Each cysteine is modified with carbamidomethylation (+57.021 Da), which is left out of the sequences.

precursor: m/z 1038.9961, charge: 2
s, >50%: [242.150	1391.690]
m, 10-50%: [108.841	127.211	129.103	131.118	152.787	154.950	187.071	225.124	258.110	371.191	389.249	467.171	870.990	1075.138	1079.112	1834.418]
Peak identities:
129.10  y1-H2O
187.07  int. EG
225.12  b2-NH3
242.15  b2
258.11  int. QE
371.19  b3
389.25  y4
1391.69  y12
Sequences that fit:
* IQEGEEPEEFWNSLGGKK (60%)
* another sequence or form (40%)
Precursor neutral mass: 2075.978 Da

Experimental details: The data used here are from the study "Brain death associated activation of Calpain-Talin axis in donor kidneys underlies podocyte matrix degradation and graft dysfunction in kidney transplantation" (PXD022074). Species sampled: Homo sapiens. Sample details: run type: fraction series; material: kidney cortex biopsy, pooled; fraction: gel slice 09. Digestion: trypsin. Tandem mass spectra were obtained on Q Exactive HF.